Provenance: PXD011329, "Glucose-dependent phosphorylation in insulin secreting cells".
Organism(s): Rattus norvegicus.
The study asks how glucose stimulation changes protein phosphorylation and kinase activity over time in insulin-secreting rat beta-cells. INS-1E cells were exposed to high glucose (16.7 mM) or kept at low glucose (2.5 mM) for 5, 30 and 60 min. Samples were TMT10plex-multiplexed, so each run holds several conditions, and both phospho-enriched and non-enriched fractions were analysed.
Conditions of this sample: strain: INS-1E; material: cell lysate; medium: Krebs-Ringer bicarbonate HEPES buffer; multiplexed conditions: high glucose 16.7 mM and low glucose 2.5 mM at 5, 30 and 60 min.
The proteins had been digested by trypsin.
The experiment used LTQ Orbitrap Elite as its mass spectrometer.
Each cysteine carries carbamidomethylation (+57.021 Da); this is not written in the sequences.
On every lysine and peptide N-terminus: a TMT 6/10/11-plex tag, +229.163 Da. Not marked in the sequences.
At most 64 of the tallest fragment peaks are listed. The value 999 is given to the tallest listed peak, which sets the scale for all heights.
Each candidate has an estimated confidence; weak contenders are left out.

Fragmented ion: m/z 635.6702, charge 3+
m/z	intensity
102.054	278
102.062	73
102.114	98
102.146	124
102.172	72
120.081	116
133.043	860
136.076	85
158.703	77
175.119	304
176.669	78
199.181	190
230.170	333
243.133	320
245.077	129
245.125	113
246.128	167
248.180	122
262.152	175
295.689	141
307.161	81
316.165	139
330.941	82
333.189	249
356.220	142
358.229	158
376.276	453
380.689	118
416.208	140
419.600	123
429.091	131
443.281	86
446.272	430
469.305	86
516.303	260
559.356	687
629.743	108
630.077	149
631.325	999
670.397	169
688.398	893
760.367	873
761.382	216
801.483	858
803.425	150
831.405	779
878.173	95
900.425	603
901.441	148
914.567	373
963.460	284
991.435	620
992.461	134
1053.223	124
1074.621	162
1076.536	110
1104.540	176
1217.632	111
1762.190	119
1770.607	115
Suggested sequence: GAGTDEACLIEILASR
How sure: very strong, 99%
Elemental formula: C77[13C]4H138N21[15N]O28S
Bonds covered: 13 of 15
Residues whose order the peaks leave open: G1-A2, G3-T4
Peak labels:
* 102.054 = imm. E
* 133.043 = imm. C(cam)
* 175.119 = y1
* 230.170 = whole tag
* 243.133 = internal IE
* 245.077 = internal DE
* 245.125 = y2-NH3
* 262.152 = y2
* 316.165 = y3-NH3
* 333.189 = y3
* 356.220 = internal LIE
* 358.229 = b2
* 446.272 = y4
* 469.305 = internal LIEI
* 516.303 = b4
* 559.356 = y5
* 631.325 = b5
* 688.398 = y6
* 760.367 = b6
* 801.483 = y7
* 831.405 = b7
* 914.567 = y8
* 991.435 = b8